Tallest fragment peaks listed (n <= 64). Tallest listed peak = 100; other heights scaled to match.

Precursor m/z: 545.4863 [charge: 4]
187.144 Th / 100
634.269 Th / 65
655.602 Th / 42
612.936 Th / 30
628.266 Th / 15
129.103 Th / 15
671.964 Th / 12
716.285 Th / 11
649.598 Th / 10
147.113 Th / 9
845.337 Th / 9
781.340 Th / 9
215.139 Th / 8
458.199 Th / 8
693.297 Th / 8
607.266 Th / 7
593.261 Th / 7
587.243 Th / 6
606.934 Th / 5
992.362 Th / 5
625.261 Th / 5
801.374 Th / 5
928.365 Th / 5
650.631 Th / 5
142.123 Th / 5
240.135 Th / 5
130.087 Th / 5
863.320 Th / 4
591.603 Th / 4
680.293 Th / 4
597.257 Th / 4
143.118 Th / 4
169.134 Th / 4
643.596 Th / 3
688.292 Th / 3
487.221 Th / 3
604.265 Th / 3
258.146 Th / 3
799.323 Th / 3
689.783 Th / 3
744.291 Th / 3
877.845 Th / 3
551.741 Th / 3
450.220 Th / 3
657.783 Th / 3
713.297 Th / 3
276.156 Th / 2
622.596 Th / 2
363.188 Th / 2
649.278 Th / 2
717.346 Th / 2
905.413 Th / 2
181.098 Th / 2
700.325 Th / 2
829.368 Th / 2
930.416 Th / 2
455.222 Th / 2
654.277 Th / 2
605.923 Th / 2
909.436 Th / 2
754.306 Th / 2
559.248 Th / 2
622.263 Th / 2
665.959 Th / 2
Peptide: TIGREDEEM[Oxidation]EKTM[Oxidation]M[Oxidation]SSEK
Conf.: 99%
Modifications: oxidation on M9, oxidation on M13 and oxidation on M14; Share of listed intensity explained: 53%; Cleavages seen: 14 of 17; Measured neutral mass: 2177.916 Da; Order not shown by the fragments: G3-D6
Annotation:
129.103  y1-H2O
130.087  y1-NH3
147.113  y1
187.144  a2
215.139  b2
258.146  y2-H2O
276.156  y2
363.188  y3
450.220  y4
455.222  y8-CH4SO²⁺
458.199  int. GRED
487.221  y8²⁺
551.741  y9²⁺
593.261  y10-CH4SO²⁺
597.257  y5
625.261  y10²⁺
655.602  y16³⁺
657.783  y11-CH4SO²⁺
680.293  y6-CH4SO
689.783  y11²⁺
693.297  y17³⁺
744.291  y6
754.306  y12²⁺
781.340  y7-CH4SO
801.374  b7
845.337  y7
909.436  y8-CH4SO
930.416  b8

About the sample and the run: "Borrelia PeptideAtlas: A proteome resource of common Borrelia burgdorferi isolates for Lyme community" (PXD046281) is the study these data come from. This one is from Borreliella burgdorferi. Conditions of this sample: run type: fraction series; strain: B31-5A4; extract: total proteome, high pH reversed-phase fractionation; fraction: fraction 9.